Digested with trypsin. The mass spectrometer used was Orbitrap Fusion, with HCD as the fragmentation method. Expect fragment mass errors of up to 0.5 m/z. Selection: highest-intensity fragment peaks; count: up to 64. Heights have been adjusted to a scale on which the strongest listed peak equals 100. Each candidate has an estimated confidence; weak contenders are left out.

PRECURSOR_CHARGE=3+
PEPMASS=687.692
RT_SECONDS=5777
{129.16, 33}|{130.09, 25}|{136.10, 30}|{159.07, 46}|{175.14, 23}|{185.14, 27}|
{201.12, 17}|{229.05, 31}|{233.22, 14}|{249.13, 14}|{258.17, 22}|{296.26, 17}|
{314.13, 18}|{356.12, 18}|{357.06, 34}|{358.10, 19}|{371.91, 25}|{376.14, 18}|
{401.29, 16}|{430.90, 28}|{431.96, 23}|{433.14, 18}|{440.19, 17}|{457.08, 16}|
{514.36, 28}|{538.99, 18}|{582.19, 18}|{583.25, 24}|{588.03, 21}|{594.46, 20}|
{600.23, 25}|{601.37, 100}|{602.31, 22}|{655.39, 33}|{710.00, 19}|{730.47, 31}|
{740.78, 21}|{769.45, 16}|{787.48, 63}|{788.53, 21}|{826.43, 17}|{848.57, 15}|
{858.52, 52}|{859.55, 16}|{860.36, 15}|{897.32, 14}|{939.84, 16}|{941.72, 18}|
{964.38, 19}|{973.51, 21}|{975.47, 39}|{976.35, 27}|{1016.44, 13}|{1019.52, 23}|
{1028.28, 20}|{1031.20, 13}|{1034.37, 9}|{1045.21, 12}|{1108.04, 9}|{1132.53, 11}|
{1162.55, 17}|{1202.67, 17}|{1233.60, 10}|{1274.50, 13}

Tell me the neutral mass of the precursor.
It is 2060.054 Da, since (m/z − 1.00728) × 3 gives that value.

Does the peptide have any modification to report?
No modifications to list.

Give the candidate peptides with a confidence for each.
#1 KLEDNPYDLDAWSILIR, 0.99

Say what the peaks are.
175.14 (y1 +R), 401.29 (y3 +LI), 201.12 (y3^2), 514.36 (y4 +I), 601.37 (y5 +S), 787.48 (y6 +W), 858.52 (y7 +A), 973.51 (y8 +D), 600.23 (b5), 430.90 (b7^2 +PY), 975.47 (b8 +D), 1274.50 (b11 +LDA), 769.45 (y6-H2O), 582.19 (b5-H2O), 583.25 (b5-NH3), 136.10 (immonium Y), 159.07 (immonium W), 859.55 (y7 M+1), 976.35 (b8 M+1)

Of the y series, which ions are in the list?
y1, y3, y4, y5, y6, y7 and y8.

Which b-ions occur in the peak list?
b5, b7, b8 and b11.

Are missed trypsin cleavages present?
No cut occurred after K1, so the count is 1.